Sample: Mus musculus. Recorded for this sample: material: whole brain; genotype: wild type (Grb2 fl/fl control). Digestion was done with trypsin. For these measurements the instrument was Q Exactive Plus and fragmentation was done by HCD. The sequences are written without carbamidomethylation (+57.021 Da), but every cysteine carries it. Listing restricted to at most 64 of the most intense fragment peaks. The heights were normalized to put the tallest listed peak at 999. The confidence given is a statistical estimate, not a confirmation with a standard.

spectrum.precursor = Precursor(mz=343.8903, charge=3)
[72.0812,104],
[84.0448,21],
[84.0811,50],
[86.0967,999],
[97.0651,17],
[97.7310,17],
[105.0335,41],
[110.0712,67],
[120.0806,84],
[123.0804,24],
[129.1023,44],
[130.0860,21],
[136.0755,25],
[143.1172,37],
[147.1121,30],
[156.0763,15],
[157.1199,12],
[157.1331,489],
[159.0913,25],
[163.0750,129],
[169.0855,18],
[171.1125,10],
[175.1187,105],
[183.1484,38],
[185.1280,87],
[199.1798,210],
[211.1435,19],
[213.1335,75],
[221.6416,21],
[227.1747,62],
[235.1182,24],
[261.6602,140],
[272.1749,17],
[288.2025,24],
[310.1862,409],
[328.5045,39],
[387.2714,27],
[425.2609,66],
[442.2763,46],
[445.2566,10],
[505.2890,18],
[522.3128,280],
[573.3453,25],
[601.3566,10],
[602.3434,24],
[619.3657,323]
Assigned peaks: 175.12 = y1; 288.20 = y2; 425.26 = y3; 213.13 = y3^2; 522.31 = y4; 261.66 = y4^2; 619.37 = y5; 310.19 = y5^2; 185.13 = b2; 505.29 = y4-NH3; 602.34 = y5-NH3; 157.13 = a2; 183.15 = internal IP-CO; 199.18 = internal IL-CO; 211.14 = internal IP; 227.17 = internal IL; 235.12 = internal PH; 445.26 = internal IPPH; 86.10 = imm L/I; 110.07 = imm H
Leading candidate: AILIPPHLR
Chance of being right: 0.99
Mods: none | Theoretical neutral mass: 1028.6495 Da | Backbone bonds with an ion: 6 of 8 | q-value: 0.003 | Species: Mus musculus | Residues the ladder does not order: A1-I2